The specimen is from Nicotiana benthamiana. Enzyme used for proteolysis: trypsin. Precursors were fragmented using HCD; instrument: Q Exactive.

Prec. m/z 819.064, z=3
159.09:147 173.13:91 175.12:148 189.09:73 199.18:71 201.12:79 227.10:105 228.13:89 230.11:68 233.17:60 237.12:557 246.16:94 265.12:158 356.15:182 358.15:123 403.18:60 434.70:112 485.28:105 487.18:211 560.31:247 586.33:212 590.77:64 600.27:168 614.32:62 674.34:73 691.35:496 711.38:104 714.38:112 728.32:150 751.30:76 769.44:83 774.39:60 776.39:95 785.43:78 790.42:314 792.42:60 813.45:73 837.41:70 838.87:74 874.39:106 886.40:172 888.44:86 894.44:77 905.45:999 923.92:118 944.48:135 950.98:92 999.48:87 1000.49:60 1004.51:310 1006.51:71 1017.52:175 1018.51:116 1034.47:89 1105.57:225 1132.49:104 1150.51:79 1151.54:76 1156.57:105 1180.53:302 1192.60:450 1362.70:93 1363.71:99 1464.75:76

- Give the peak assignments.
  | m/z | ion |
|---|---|
| 175.12 | y1 +R |
| 246.16 | y2 +A |
| 560.31 | y5 +NSI |
| 691.35 | y6 +M |
| 790.42 | y7 +V |
| 905.45 | y8 +D |
| 1004.51 | y9 +V |
| 1105.57 | y10 +T |
| 1192.60 | y11 +S |
| 1362.70 | y13 +GI |
| 265.12 | b2 +TY |
| 751.30 | b6 |
| 1150.51 | b10 |
| 674.34 | y6-NH3 |
| 1132.49 | b10-H2O |
| 237.12 | a2 |
| 173.13 | internal IS-CO |
| 189.09 | internal ST |
| 201.12 | internal IS |
| 227.10 | internal PE |
| 230.11 | internal QT |
| 356.15 | internal PEE |
| 403.18 | internal STVD |
| 487.18 | internal PEEM |
| 600.27 | internal PEEMI |
| 728.32 | internal PEEMIQ |
| 1363.71 | y13 M+1 |

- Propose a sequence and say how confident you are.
  TYPEEMIQTGISTVDVMNSIAR (prob. 0.99)

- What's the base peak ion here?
  That's y8 at m/z 905.45, in other words the last 8 residues (DVMNSIAR), charge 1+.

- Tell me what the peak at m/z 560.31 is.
  The peak at m/z 560.31 is assigned to y5, which represents the last 5 residues (NSIAR), charge 1+.

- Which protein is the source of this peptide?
  Vacuolar proton pump subunit B (LOC104232107, A0A1U7WY29, Nicotiana sylvestris), residues 138 to 159; the same sequence is also encoded elsewhere (other genes: 2).